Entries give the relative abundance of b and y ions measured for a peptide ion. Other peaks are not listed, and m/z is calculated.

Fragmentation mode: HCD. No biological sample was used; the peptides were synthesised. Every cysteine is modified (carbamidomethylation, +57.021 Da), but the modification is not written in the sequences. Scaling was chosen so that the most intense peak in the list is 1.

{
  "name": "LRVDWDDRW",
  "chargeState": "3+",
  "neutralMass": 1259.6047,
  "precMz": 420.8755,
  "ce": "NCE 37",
  "mz_values": [205.097, 242.648, 270.192, 361.198, 369.261, 476.225, 484.288, 591.252, 670.367, 777.331],
  "intensity_values": [0.13, 0.02, 0.31, 0.40, 0.08, 0.68, 1.00, 0.68, 0.04, 0.07],
  "label": ["y1", "b4^2", "b2", "y2", "b3", "y3", "b4", "y4", "b5", "y5"]
}

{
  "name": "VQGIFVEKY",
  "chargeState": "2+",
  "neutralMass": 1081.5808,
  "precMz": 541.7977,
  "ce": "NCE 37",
  "mz_values": [182.081, 228.134, 285.156, 310.176, 428.234, 439.219, 451.261, 538.287, 545.308, 685.356, 798.440, 855.461, 983.520],
  "intensity_values": [0.22, 0.75, 0.64, 1.00, 0.09, 0.45, 0.24, 0.32, 0.04, 0.44, 0.05, 0.43, 0.09],
  "label": ["y1", "b2", "b3", "y2", "y7^2", "y3", "b8^2", "y4", "b5", "y5", "y6", "y7", "y8"]
}

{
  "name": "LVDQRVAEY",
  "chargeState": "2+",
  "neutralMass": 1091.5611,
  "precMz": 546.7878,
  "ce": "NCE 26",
  "mz_values": [182.081, 213.160, 306.677, 311.124, 328.187, 356.211, 382.161, 391.730, 440.712, 456.245, 456.251, 481.229, 490.246, 612.346, 637.330, 711.415, 765.389, 782.452, 880.416, 911.495, 979.484],
  "intensity_values": [0.19, 0.26, 0.01, 0.04, 0.03, 0.01, 0.02, 0.02, 0.01, 0.08, 0.08, 0.01, 0.02, 0.05, 0.04, 0.07, 0.19, 0.20, 1.00, 0.26, 0.15],
  "label": ["y1", "b2", "b5^2", "y2", "b3", "b6^2", "y3", "b7^2", "y7^2", "b4", "b8^2", "y4", "y8^2", "b5", "y5", "b6", "y6", "b7", "y7", "b8", "y8"]
}

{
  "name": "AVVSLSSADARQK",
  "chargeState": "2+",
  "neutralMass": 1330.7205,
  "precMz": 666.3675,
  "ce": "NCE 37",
  "mz_values": [147.113, 171.113, 270.181, 275.171, 344.690, 357.213, 388.206, 431.272, 431.723, 488.265, 502.310, 531.781, 581.315, 617.337, 688.374, 775.406, 862.438, 975.522, 1062.554, 1161.622],
  "intensity_values": [0.05, 0.77, 0.18, 0.02, 0.02, 0.13, 0.03, 0.04, 0.10, 0.05, 0.66, 0.12, 0.07, 0.13, 0.16, 0.36, 1.00, 0.28, 0.67, 0.26],
  "label": ["y1", "b2", "b3", "y2", "y6^2", "b4", "y7^2", "y3", "y8^2", "y9^2", "y4", "y10^2", "y11^2", "y5", "y6", "y7", "y8", "y9", "y10", "y11"]
}

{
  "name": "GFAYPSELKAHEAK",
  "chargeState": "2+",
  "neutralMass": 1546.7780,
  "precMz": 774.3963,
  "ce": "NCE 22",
  "mz_values": [147.113, 205.097, 218.150, 276.134, 347.193, 439.198, 484.251, 555.301, 636.833, 665.825, 672.351, 683.383, 701.344, 796.468, 1012.542, 1109.595, 1201.600, 1272.658, 1330.643],
  "intensity_values": [0.02, 0.10, 0.11, 0.66, 0.05, 0.19, 0.06, 0.68, 0.30, 0.05, 0.19, 0.04, 0.07, 0.04, 0.06, 1.00, 0.04, 0.07, 0.09],
  "label": ["y1", "b2", "y2", "b3", "y3", "b4", "y4", "y10^2", "y11^2", "b12^2", "y12^2", "y6", "b13^2", "y7", "y9", "y10", "b11", "y11", "b12"]
}

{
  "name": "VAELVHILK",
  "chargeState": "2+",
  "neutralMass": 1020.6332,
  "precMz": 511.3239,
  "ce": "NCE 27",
  "mz_values": [147.113, 171.113, 260.197, 300.155, 305.208, 361.750, 373.281, 381.729, 413.239, 426.271, 461.790, 510.340, 512.308, 609.408, 649.367, 722.492, 762.451, 851.535, 875.535, 922.572],
  "intensity_values": [0.17, 0.76, 0.11, 0.32, 0.01, 0.04, 0.10, 0.02, 0.14, 0.31, 0.64, 0.33, 0.04, 0.40, 0.08, 0.44, 0.12, 1.00, 0.11, 0.57],
  "label": ["y1", "b2", "y2", "b3", "y5^2", "y6^2", "y3", "b7^2", "b4", "y7^2", "y8^2", "y4", "b5", "y5", "b6", "y6", "b7", "y7", "b8", "y8"]
}

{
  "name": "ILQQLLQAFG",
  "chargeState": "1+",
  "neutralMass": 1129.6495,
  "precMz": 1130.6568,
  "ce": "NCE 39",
  "mz_values": [223.108, 227.175, 355.234, 483.293, 596.377],
  "intensity_values": [0.06, 0.76, 1.00, 0.43, 0.12],
  "label": ["y2", "b2", "b3", "b4", "b5"]
}